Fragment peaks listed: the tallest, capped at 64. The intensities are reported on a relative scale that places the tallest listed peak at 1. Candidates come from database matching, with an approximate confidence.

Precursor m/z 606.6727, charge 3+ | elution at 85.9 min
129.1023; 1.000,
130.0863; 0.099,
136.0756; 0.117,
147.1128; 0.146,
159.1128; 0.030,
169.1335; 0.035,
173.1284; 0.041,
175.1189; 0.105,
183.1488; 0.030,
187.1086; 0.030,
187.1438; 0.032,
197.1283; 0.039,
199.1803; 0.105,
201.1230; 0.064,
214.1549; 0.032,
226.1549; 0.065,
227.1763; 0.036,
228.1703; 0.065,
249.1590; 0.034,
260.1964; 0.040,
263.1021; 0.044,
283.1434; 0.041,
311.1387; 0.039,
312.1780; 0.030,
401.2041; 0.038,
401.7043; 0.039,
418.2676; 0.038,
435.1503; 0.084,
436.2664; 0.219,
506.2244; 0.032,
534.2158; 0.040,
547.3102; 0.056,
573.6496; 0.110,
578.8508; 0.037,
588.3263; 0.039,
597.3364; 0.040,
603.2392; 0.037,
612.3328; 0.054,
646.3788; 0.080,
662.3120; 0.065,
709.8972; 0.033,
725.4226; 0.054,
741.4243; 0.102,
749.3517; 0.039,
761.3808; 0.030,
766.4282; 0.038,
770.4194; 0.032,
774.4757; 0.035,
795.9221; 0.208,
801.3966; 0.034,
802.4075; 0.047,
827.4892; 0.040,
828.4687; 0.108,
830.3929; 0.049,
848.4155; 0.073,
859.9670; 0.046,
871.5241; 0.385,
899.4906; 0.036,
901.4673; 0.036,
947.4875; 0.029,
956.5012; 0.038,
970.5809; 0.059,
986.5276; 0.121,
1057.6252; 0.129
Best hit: VKGDFDVSVPKVEGTLK, near certain, 99%
Modifications: none; Formula: C82H136N20O26; Precursor error: +1.5 ppm; Share of listed intensity explained: 62%; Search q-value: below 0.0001; Protein match: Neuroblast differentiation-associated protein AHNAK (AHNAK, Q09666); Protein positions: 4863-4879; Precursor neutral mass: 1816.996 Da; Order not fixed by the main ion series: G3-D4, F5-D6, G14-T15
Interpreted peaks:
- y1-H2O, 129.1023
- y8, 871.5241
- y8^2, 436.2664
- y15^2, 795.9221
- y1, 147.1128
- y10, 1057.6252
- y16^3, 573.6496
- y1-NH3, 130.0863
- internal-GDFD, 435.1503
- y6, 646.3788
- b8, 848.4155
- b2, 228.1703
- b6, 662.3120
- y4-NH3^2, 201.1230
- y5, 547.3102
- internal-PKVEGT, 612.3328
- y16^2, 859.9670
- y2, 260.1964
- y4, 418.2676
- internal-DVSV, 401.2041
- y11^2, 578.8508
- y7, 774.4757
- y13^2, 709.8972
- b7, 761.3808
- b9, 947.4875

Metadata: The study covers Homo sapiens and Mus musculus. The proteins were cleaved with trypsin. The mass spectrometer was Q Exactive.